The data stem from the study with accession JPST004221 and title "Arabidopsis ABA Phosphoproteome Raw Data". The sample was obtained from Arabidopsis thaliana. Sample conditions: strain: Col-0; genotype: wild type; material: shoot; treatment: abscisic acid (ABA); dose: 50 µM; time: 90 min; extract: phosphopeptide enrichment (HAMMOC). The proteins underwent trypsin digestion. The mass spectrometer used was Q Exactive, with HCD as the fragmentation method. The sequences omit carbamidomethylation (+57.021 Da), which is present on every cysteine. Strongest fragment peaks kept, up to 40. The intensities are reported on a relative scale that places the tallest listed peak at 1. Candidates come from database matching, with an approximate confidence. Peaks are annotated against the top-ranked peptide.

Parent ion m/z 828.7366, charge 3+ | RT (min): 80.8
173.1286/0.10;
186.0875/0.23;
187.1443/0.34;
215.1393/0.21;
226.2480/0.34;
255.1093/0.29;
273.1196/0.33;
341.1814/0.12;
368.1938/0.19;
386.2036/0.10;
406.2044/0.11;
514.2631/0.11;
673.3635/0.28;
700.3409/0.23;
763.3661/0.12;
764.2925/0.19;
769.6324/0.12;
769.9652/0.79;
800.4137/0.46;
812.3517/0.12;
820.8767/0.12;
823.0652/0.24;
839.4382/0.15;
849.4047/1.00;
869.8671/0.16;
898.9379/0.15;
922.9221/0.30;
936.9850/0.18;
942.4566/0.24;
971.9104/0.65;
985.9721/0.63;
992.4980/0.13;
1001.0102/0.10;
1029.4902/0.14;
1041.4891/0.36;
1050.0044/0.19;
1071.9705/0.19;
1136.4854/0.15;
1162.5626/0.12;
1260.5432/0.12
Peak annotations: y_4 = 406.20; y_7 = 673.36; y_12 = 1260.54; y_16 2+ = 849.40; y_17 2+ = 898.94; y_18 2+ = 942.46; y_19 2+ = 985.97; y_20 2+ = 1050.00; b_2 = 186.09; b_3 = 273.12; b_4 = 386.20; b_5 = 514.26; y_9-H3PO4 = 839.44; y_12-H3PO4 = 1162.56; y_16-H3PO4 2+ = 800.41; y_19-H3PO4 2+ = 936.99; y_20-H3PO4 2+ = 1001.01; y_20-NH3 2+ = 1041.49; b_3-H2O = 255.11; b_4-H2O = 368.19; prec-NH3 3+ = 823.07
Shortlist:
* ANSLQSSVPQLVHDAPS(+79.97)PAVSGSR, probability 90%
Formula: C101H167N32O39P
Theoretical neutral mass: 2483.1806 Da
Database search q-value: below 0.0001